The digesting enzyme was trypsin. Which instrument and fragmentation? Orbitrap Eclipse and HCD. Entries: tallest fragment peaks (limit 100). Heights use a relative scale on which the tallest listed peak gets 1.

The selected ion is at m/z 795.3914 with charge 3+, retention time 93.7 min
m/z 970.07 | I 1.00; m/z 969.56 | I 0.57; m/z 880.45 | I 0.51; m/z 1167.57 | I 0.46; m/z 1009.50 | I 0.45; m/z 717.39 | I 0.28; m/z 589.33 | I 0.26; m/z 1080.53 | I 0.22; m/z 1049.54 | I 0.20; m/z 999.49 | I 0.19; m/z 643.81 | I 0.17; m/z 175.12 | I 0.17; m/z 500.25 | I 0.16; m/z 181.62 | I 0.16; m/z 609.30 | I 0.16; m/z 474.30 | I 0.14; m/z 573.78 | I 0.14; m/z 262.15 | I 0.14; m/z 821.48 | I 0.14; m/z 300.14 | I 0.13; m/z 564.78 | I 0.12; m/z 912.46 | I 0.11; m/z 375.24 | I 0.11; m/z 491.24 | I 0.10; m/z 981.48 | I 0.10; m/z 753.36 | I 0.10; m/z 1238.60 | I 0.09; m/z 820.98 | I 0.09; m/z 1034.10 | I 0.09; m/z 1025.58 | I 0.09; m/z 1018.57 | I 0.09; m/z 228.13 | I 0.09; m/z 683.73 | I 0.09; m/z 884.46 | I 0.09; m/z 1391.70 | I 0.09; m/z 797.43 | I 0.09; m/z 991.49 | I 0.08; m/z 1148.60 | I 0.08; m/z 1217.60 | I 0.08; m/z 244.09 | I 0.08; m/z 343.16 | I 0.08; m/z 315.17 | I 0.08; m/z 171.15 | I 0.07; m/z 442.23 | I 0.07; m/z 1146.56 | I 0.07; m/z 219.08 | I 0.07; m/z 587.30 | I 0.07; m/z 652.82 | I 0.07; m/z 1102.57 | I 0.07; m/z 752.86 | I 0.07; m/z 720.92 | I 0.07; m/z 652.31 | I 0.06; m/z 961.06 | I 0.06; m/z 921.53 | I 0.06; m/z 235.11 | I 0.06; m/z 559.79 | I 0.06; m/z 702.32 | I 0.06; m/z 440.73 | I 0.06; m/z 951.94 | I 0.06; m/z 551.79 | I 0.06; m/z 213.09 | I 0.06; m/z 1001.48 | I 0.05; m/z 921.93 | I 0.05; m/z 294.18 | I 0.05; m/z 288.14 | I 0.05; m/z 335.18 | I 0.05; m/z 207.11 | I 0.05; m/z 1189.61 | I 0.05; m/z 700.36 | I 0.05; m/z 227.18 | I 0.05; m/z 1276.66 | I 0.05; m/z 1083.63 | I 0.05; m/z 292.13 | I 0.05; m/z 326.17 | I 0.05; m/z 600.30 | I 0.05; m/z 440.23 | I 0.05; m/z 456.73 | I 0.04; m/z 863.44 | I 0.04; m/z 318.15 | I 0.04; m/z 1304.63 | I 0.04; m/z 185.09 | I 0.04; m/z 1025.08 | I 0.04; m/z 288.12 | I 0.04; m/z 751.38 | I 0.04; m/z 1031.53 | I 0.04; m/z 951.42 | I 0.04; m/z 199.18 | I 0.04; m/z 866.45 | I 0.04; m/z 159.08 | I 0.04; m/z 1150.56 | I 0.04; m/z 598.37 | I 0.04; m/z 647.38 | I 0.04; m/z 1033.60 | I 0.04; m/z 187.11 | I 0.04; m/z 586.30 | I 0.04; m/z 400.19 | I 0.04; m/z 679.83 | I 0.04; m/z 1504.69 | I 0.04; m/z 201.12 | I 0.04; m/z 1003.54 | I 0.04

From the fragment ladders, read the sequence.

Precursor m/z 795.3914 at 3+ works out to 2383.152 Da neutral mass.

Reading the y ions from the C-terminus, with water plus a proton (19.018) as the start:
y1 175.12: +156.10 = R
y2 262.15: +87.03 = S
y3 375.24: +113.09 = L/I
y4 474.30: +99.06 = V
y5 589.33: +115.03 = D
y6 717.39: +128.06 = Q
y7 880.45: +163.06 = Y
y8 1009.50: +129.05 = E
y9 1080.53: +71.03 = A
y10 1167.57: +87.04 = S
y11 1238.60: +71.03 = A
What is left from the last y ion to MH+: 1145.56 = a gap of unknown composition

From the N-terminus, the b series, with one proton (1.007) as its origin:
b2 213.09: +212.08 = a gap that could be D + P
b(n) 702.32: +489.23 = a gap of unknown composition
b(n) 912.46: +210.14 = a gap that could be L/I + P
b(n) 999.49: +87.03 = S
b(n) 1146.56: +147.07 = F
b(n) 1217.60: +71.04 = A
b(n) 1304.63: +87.03 = S

These singly charged ions give only part of the sequence: (212.08 Da)(489.23 Da)(210.14 Da)SFASAEYQDVLSR. L is written for L/I.

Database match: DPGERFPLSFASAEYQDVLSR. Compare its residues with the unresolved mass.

Gap 212.08 -> DP (212.080)
Gap 489.23 -> GERF (489.234)
Gap 210.14 -> PL (210.137)
Its calculated mass is 2383.144 Da, and the precursor gives 2383.152.

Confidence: very strong
Labelled peaks:
880.45: y7
1167.57: y10
1009.50: y8
717.39: y6
589.33: y5
1080.53: y9
999.49: b9
643.81: b12-H2O^2
175.12: y1
500.25: b9^2
609.30: b11^2
474.30: y4
573.78: b10^2
262.15: y2
564.78: b10-H2O^2
912.46: b8
375.24: y3
491.24: b9-H2O^2
981.48: b9-H2O
753.36: b14^2+i
1238.60: y11
884.46: a8
991.49: y8-H2O
1217.60: b11
244.09: int(QD)
343.16: int(QDV)
1146.56: b10
587.30: int(PGERF)
652.82: b12^2
752.86: b14^2
235.11: int(SF)
702.32: b6
440.73: y7^2
213.09: b2
207.11: int(SF-CO)
1189.61: a11
700.36: y6-NH3
292.13: int(YQ)
600.30: b11-H2O^2
440.23: int(PGER)
456.73: b8^2
1304.63: b12
185.09: a2
288.12: int(SAE)
159.08: int(AS)
400.19: b7^2
201.12: int(LS)